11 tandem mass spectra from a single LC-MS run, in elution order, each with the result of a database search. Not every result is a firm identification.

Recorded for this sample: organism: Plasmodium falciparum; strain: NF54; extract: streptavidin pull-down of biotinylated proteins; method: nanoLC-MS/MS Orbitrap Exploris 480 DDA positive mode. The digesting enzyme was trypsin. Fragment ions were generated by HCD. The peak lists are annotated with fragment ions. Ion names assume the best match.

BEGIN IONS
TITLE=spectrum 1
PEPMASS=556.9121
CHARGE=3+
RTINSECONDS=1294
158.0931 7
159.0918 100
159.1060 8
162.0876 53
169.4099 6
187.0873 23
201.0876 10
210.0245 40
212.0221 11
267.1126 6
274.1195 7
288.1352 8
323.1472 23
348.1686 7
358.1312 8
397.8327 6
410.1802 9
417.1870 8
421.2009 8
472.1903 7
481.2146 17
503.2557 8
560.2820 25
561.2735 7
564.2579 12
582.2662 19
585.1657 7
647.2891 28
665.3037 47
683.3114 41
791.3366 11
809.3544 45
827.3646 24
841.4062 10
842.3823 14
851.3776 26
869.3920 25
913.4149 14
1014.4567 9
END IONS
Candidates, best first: unassigned

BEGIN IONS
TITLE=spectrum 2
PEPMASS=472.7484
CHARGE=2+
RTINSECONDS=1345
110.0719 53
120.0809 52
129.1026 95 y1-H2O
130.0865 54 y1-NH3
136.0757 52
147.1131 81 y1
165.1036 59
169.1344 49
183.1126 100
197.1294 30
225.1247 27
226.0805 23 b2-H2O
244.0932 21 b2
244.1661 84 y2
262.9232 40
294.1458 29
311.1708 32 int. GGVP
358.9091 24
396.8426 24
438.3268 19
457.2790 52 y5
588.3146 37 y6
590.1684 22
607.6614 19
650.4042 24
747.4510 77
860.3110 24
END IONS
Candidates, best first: {"ENIMGGVPK": "good, 95%"}
PTMs: none | Matched intensity: 40% | Cleavages seen: 5 of 8

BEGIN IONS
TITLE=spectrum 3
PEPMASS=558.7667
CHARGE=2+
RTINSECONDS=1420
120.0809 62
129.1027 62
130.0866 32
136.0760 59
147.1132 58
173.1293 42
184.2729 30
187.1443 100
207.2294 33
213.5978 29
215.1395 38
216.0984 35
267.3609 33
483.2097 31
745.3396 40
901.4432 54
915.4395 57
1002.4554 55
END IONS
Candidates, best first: no peptide assigned

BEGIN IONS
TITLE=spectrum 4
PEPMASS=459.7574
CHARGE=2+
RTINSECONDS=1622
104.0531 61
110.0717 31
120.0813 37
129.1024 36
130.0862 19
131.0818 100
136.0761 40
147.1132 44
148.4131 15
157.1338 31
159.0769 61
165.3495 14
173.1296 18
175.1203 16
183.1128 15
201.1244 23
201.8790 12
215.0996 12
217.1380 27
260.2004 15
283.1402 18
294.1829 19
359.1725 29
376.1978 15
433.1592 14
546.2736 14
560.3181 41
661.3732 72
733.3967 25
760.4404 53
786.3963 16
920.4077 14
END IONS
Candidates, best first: none found

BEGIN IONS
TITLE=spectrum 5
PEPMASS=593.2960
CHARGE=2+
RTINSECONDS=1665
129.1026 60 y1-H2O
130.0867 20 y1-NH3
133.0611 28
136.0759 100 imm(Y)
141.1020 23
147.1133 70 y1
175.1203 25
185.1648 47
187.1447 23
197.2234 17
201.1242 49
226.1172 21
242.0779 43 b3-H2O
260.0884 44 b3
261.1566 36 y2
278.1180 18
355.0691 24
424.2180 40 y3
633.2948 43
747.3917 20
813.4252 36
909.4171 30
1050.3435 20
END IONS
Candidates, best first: {"GSDIEFIYNK": "good, 95%"}
PTMs: none | Matched intensity: 49% | Cleavages seen: 4 of 9

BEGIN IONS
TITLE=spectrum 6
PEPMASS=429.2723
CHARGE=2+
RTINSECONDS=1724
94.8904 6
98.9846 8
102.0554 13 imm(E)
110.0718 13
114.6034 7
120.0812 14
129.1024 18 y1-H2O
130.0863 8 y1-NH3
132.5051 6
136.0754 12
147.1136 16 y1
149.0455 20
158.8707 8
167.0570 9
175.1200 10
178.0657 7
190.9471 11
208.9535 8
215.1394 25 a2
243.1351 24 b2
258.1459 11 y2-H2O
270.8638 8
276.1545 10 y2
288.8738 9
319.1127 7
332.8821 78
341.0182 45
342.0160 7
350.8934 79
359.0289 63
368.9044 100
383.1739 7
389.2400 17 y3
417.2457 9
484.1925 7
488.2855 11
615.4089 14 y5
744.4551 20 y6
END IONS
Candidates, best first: {"IEIILEK": "fair, 80%", "another sequence or form": "speculative, 20%"}

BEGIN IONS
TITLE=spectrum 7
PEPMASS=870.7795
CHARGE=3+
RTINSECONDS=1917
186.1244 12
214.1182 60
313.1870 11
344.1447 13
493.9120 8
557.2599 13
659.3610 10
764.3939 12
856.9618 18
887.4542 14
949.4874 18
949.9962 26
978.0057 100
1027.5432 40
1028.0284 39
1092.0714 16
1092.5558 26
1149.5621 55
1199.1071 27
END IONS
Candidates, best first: none found

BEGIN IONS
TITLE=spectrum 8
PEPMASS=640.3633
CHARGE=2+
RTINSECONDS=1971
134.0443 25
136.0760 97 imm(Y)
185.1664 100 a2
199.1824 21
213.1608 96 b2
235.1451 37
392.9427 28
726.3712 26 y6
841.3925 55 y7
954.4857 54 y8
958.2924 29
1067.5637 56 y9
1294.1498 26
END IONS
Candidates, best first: {"IVLLDSSLEYK": "good, 90%"}
PTMs: none | Matched intensity: 74% | Cleavages seen: 4 of 10

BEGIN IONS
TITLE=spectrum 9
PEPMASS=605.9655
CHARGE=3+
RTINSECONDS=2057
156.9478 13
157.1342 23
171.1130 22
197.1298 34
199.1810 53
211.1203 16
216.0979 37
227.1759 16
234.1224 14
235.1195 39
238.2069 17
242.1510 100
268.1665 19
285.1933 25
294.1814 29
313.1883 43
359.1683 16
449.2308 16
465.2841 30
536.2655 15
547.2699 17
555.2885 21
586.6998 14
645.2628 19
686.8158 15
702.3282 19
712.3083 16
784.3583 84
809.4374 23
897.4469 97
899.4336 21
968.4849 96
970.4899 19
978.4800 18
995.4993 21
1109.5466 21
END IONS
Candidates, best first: no peptide assigned

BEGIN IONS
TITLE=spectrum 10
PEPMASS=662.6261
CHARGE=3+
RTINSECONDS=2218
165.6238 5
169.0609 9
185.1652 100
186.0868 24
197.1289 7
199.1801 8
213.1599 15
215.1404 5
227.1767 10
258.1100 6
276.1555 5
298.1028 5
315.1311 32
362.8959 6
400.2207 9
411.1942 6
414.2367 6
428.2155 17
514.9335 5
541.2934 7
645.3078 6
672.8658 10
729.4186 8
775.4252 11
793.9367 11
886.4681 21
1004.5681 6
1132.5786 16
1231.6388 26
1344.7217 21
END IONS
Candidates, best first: unknown

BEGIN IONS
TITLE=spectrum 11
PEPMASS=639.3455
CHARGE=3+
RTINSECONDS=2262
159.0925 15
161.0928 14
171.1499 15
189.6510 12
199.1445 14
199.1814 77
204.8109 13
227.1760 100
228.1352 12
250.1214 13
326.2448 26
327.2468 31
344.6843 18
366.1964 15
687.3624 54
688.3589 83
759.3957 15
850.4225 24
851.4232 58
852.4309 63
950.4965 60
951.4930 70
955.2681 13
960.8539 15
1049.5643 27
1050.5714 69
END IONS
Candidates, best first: not identified